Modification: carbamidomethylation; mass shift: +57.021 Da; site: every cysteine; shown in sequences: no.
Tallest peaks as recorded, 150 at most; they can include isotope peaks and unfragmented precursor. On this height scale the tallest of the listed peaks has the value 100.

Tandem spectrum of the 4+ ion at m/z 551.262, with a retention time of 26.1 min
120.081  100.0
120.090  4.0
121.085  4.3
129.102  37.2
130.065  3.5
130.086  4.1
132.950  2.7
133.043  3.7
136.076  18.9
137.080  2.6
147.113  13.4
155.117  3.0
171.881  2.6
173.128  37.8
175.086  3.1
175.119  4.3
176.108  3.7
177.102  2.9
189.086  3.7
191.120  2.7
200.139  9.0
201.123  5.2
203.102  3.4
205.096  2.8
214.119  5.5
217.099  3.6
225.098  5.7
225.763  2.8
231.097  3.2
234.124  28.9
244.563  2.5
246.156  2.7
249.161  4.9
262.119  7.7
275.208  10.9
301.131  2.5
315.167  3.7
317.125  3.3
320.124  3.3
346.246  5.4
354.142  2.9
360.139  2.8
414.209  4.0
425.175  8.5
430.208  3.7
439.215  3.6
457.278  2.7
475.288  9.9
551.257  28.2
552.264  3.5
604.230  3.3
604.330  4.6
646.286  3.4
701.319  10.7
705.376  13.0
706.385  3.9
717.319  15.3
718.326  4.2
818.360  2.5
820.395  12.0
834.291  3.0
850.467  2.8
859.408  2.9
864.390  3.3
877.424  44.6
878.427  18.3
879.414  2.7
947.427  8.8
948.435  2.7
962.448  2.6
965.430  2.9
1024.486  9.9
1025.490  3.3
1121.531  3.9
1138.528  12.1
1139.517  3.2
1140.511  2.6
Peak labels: 147.11 (y1), 275.21 (y2), 346.25 (y3), 475.29 (y4), 604.33 (y5), 705.38 (y6), 820.40 (y7), 877.42 (y8), 439.22 (y8^2+), 1024.49 (y9), 1138.53 (y10), 430.21 (b3), 646.29 (b5), 717.32 (b6), 864.39 (b7), 965.43 (b8), 129.10 (y1-H2O), 130.09 (y1-NH3), 457.28 (y4-H2O), 859.41 (y8-H2O), 1121.53 (y10-NH3), 947.43 (b8-H2O), 249.16 (a2), 173.13 (internal-TV-CO), 177.10 (internal-FG-CO), 200.14 (internal-AK), 201.12 (internal-TV), 203.10 (internal-TE-CO), 205.10 (internal-FG), 214.12 (internal-VN), 231.10 (internal-TE), 234.12 (internal-NF-CO), 262.12 (internal-NF), 315.17 (internal-TVN), 317.13 (internal-YH[Oxidation]), 320.12 (internal-FGD), 360.14 (internal-TEE), 120.08 (F immonium), 136.08 (Y immonium), 121.09 (F immonium isotope), 137.08 (Y immonium isotope), 706.39 (y6 isotope), 718.33 (b6 isotope), 878.43 (y8 isotope), 948.44 (b8-H2O isotope), 1025.49 (y9 isotope)
Putative peptide: LYH[Oxidation]SEAFTVNFGDTEEAKK - medium
Observed mass: 2201.019 Da

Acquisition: The sample was taken from Homo sapiens. Digestion enzyme: trypsin. Spectra were recorded on Q Exactive HF using HCD fragmentation.